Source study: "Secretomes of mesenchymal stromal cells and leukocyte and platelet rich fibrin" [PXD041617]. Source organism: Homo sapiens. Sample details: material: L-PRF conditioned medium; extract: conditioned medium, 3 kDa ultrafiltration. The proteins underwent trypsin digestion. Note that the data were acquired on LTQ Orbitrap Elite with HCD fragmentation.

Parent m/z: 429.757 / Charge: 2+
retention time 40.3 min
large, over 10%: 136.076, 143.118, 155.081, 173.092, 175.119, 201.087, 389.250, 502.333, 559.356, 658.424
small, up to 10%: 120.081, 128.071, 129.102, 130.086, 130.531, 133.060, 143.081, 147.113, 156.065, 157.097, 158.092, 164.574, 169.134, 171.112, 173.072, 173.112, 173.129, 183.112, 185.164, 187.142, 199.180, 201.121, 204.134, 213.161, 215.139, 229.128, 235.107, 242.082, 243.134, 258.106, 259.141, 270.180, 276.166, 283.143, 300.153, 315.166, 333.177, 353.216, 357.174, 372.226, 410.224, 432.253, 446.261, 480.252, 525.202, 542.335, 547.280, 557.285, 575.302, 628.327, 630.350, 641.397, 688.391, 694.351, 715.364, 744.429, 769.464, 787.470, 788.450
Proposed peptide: AEVGILTR
Assignment confidence: almost certain
Mods: none
Monoisotopic mass: 857.4971 Da
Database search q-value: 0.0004
Precursor neutral mass: 857.499 Da
Residues the ladder does not order: none
What each peak is: 559.356 (y5), 658.424 (y6), 201.087 (b2), 173.092 (a2), 389.250 (y3), 143.118 (int. GI-CO), 175.119 (y1), 502.333 (y4), 276.166 (y2), 171.112 (int. GI), 372.226 (y3-NH3), 259.141 (y2-NH3), 787.470 (y7), 129.102 (int. VG-CO), 158.092 (y1-NH3), 270.180 (int. VGI), 215.139 (int. LT), 157.097 (int. VG), 300.153 (b3), 187.142 (int. LT-CO), 641.397 (y6-NH3), 542.335 (y5-NH3), 357.174 (b4)